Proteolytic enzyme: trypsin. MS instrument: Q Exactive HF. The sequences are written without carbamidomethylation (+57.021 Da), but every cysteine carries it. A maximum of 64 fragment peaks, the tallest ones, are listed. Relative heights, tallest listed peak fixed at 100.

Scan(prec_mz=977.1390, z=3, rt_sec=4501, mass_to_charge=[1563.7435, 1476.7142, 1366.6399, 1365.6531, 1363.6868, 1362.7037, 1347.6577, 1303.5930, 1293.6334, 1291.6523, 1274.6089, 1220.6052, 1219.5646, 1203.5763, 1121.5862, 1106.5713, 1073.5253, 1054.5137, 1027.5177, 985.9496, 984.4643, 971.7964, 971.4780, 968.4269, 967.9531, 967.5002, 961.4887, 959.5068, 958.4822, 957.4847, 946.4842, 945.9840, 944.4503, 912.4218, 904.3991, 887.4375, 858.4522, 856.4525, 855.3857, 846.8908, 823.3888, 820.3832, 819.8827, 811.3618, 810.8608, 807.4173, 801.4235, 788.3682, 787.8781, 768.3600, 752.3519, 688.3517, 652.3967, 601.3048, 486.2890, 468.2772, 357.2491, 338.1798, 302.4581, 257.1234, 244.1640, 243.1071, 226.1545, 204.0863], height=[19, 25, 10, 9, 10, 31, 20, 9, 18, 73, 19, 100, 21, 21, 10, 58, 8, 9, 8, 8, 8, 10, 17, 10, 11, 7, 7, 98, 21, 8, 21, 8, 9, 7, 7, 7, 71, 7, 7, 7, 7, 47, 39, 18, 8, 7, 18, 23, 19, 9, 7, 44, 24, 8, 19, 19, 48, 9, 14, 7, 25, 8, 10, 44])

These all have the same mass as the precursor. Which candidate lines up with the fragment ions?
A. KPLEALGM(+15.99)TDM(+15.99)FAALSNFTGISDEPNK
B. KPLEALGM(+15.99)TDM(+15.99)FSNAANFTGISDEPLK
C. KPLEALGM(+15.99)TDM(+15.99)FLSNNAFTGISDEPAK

Choice B, KPLEALGM(+15.99)TDM(+15.99)FSNAANFTGISDEPLK. Matched b and y ions: 7 for A, 22 for B and 7 for C.

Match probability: 99%
Fragment matches: b2 226.1545; internal NAA 257.1234; y3 357.2491; b4 468.2772; y4 486.2890; b6 652.3967; y6 688.3517; y7 801.4235; b15-H2O²⁺ 810.8608; b15-NH3²⁺ 811.3618; b15²⁺ 819.8827; b15²⁺ isotope 820.3832; b16-NH3²⁺ 846.8908; b16²⁺ 855.3857; b8 856.4525; y8 858.4522; b17²⁺ 912.4218; y9 959.5068; parent-NH3³⁺ 971.4780; b18²⁺ 985.9496; b10-H2O 1054.5137; y10 1106.5713; y11-NH3 1203.5763; b11 1219.5646; y11 1220.6052; y12-NH3 1274.6089; y12 1291.6523; y13 1362.7037; b12 1366.6399; y14 1476.7142; y15 1563.7435